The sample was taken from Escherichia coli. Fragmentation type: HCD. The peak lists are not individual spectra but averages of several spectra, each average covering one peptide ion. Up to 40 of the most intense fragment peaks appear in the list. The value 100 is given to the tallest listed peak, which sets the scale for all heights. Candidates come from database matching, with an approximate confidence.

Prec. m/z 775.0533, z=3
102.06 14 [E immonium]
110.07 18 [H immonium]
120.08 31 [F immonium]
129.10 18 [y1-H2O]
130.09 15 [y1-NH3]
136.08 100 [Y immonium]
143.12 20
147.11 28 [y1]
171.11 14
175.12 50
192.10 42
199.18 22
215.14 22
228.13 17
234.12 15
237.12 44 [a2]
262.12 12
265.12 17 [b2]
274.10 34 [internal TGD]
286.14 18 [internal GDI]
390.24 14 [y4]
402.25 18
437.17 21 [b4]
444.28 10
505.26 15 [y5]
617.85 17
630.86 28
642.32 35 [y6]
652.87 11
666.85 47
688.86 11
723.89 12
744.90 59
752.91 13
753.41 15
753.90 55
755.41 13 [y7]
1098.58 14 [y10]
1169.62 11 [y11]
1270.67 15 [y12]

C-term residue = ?
K, lysine.

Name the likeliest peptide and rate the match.
1) YTGDILNFETATELLHDSGVK 99%

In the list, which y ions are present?
y1, y4, y5, y6, y7, y10, y11 and y12.

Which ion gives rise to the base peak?
At m/z 136.08 the ion is Y immonium, which denotes the immonium ion of tyrosine.

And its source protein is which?
PEP-dependent dihydroxyacetone kinase, dihydroxyacetone-binding subunit DhaK (dhaK, P76015), residues 106 to 126.

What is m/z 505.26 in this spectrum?
What appears at m/z 505.26 is y5, namely the last 5 residues (DSGVK), charge 1+.